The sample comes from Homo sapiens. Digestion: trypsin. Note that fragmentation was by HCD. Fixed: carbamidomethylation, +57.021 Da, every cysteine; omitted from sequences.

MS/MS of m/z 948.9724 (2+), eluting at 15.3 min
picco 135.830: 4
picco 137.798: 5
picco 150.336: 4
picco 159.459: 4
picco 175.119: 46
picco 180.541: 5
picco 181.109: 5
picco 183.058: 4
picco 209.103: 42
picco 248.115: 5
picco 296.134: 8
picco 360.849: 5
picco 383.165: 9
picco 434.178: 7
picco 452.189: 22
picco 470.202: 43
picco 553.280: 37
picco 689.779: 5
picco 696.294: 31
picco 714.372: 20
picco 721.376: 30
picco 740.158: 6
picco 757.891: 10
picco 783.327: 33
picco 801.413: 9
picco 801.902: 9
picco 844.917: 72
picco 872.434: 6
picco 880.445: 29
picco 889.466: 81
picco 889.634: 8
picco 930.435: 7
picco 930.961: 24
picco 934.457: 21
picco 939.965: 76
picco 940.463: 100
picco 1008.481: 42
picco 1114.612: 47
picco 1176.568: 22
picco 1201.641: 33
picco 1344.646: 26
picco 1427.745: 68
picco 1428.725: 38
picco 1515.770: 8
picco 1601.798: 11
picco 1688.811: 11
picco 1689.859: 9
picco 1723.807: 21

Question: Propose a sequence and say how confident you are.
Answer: HASSSPESPKPAPAPGSHR - near certain, 99%

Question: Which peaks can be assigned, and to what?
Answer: {"175.12": "y(1)", "181.11": "a(2)", "209.10": "b(2)", "296.13": "b(3)", "383.17": "b(4)", "452.19": "b(5)-H2O", "470.20": "b(5)", "553.28": "y(5)", "696.29": "b(7)", "714.37": "y(14)++", "721.38": "y(7)", "757.89": "y(15)++", "783.33": "b(8)", "801.41": "y(16)++", "844.92": "y(17)++", "872.43": "y(9)-NH3", "880.45": "y(18)++", "889.47": "y(9)", "939.97": "prec-H2O++", "940.46": "prec-NH3++", "1008.48": "b(10)", "1114.61": "y(11)", "1176.57": "b(12)", "1201.64": "y(12)", "1344.65": "b(14)", "1427.75": "y(14)", "1601.80": "y(16)", "1688.81": "y(17)"}

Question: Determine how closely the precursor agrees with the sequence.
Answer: The error is +3.4 ppm, given a calculated m/z of 948.9692.

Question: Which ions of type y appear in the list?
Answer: y1, y5, y7, y9, y11, y12, y14, y15, y16, y17 and y18.

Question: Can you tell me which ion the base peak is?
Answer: m/z 940.463: prec-NH3++, the whole peptide after loss of ammonia.